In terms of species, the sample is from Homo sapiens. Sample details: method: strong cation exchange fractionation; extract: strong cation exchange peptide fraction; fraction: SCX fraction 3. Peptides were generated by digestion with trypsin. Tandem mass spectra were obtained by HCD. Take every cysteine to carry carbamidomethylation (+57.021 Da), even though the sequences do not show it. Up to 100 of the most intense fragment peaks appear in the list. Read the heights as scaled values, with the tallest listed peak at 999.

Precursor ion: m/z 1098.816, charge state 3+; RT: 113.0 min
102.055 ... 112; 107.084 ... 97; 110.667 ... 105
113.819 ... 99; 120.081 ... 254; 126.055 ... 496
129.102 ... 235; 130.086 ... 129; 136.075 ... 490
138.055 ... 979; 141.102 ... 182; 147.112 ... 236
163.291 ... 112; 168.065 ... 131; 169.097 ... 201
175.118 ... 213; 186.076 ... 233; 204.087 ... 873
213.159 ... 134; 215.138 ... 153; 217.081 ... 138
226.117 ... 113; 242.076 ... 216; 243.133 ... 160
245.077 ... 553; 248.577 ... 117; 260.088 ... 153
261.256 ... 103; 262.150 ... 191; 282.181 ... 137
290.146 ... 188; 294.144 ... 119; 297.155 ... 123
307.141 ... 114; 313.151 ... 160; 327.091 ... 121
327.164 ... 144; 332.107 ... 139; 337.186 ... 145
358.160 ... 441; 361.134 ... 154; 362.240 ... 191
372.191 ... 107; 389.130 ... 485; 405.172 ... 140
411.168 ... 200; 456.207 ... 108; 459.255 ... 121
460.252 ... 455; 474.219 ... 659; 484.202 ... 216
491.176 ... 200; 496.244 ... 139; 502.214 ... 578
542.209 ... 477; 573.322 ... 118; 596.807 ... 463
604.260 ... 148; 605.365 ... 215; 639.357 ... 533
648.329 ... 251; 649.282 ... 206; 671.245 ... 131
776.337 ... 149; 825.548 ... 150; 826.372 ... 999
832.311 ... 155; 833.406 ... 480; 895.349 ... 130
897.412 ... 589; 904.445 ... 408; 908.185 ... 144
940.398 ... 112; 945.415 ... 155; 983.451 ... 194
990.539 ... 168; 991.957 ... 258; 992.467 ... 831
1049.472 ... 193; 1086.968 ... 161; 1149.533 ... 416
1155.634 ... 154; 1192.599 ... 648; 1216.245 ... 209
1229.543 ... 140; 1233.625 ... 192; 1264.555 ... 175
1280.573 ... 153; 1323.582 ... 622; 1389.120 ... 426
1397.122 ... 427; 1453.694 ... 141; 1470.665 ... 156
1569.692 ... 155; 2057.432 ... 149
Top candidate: GSDELFSTCVTNGPFIMSSN(deam)SASAANGNDSKK (favoured); else GSDELFSTCVTN(deam)GPFIMSSNSASAANGNDSKK (outside chance)
Protein's organism: Homo sapiens
Measured neutral mass: 3293.426 Da
Fragment assignments for the leading candidate: 102.055 [immonium E]; 120.081 [immonium F]; 129.102 [y1-H2O]; 130.086 [y1-NH3]; 147.112 [y1]; 242.076 [b3-H2O]; 260.088 [b3]; 332.107 [int SDE]; 358.160 [int DEL]; 361.134 [a4]; 362.240 [y3]; 389.130 [b4]; 459.255 [y4-H2O]; 474.219 [a5]; 484.202 [b5-H2O]; 496.244 [y10²⁺]; 502.214 [b5]; 648.329 [y6]; 649.282 [b6]; 776.337 [y16-H2O²⁺]; 833.406 [y8]; 904.445 [y9]; 983.451 [y20-H2O²⁺]; 992.467 [y20²⁺]; 1049.472 [y21²⁺]; 1149.533 [y12]; 1229.543 [y24²⁺]; 1264.555 [y13]; 1323.582 [y26²⁺]; 1397.122 [y27²⁺]; 1569.692 [y16]